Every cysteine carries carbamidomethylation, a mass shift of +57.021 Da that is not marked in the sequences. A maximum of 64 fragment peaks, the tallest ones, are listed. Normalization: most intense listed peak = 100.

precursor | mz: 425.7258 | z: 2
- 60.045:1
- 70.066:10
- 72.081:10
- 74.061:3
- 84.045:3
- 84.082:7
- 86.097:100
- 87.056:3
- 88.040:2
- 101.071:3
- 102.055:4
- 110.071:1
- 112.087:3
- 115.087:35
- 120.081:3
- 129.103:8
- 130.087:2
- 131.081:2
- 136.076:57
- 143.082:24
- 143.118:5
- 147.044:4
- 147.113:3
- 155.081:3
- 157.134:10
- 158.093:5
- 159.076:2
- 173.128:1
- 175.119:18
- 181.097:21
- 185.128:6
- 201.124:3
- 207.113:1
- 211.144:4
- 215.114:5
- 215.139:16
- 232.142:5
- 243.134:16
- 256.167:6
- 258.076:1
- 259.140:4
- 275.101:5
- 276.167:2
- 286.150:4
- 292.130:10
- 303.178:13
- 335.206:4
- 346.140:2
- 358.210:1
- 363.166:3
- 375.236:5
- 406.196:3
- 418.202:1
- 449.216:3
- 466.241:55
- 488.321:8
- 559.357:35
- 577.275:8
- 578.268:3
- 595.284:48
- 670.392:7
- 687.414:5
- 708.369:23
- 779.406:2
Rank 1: AAIEYAGR
ID confidence: possible
Alternative assignments: AALEYAGR (possible)
Fragment assignments, taking the likeliest candidate:
* 175.119 = y(1)
* 232.142 = y(2)
* 303.178 = y(3)
* 466.241 = y(4)
* 595.284 = y(5)
* 708.369 = y(6)
* 779.406 = y(7)
* 143.082 = b(2)
* 256.167 = b(3)
* 158.093 = y(1)-NH3
* 215.114 = y(2)-NH3
* 286.150 = y(3)-NH3
* 449.216 = y(4)-NH3
* 577.275 = y(5)-H2O
* 115.087 = a(2)
* 157.134 = internal AI-CO
* 185.128 = internal AI
* 215.139 = internal IE-CO
* 243.134 = internal IE
* 292.130 = internal YAG
* 406.196 = internal IEY
* 84.045 = immonium E-H2O
* 86.097 = immonium L/I
* 102.055 = immonium E
* 112.087 = immonium R-NH3
* 136.076 = immonium Y

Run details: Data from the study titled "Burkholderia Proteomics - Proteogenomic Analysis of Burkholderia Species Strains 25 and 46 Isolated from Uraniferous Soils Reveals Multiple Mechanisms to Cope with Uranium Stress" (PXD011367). Sample source (organism): Burkholderia sp. H5.7(2011). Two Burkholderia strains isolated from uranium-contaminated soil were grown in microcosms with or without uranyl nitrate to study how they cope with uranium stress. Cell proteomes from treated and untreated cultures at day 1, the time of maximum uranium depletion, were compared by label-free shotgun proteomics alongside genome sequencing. The digestion used trypsin. Instrument: Q Exactive.